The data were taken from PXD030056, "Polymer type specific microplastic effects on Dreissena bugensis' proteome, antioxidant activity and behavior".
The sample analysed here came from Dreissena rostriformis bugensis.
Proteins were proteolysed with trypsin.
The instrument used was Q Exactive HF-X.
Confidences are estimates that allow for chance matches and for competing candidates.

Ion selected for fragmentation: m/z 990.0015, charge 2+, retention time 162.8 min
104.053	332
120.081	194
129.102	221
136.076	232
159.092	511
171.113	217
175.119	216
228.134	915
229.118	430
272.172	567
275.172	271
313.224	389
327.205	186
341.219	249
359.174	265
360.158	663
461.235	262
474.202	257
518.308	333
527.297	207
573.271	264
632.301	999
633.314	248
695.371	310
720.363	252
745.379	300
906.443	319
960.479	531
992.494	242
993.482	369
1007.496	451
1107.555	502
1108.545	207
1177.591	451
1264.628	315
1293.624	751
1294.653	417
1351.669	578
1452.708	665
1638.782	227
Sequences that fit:
* VAGLWTSSGLTWSDFVPR (very high)
Mods: none | Calculated monoisotopic mass: 1977.9949 Da | Share of listed intensity explained: 46% | Bond coverage: 13 of 17 | Protein: Uncharacterized protein (DPMN_123942, A0A9D4JS11) | Position in protein: 1365-1382 | Observed mass: 1977.988 Da
Annotation:
104.053	332 [none]
120.081	194 [imm F]
129.102	221 [none]
136.076	232 [none]
159.092	511 [imm W]
171.113	217 [b2]
175.119	216 [y1]
228.134	915 [b3]
229.118	430 [none]
272.172	567 [y2]
275.172	271 [none]
313.224	389 [a4]
327.205	186 [none]
341.219	249 [b4]
359.174	265 [none]
360.158	663 [none]
461.235	262 [none]
474.202	257 [none]
518.308	333 [y4]
527.297	207 [b5]
573.271	264 [none]
632.301	999 [none]
633.314	248 [none]
695.371	310 [none]
720.363	252 [y6]
745.379	300 [none]
906.443	319 [y7]
960.479	531 [none]
992.494	242 [none]
993.482	369 [none]
1007.496	451 [y8]
1107.555	502 [none]
1108.545	207 [none]
1177.591	451 [y10]
1264.628	315 [y11]
1293.624	751 [none]
1294.653	417 [none]
1351.669	578 [y12]
1452.708	665 [y13]
1638.782	227 [y14]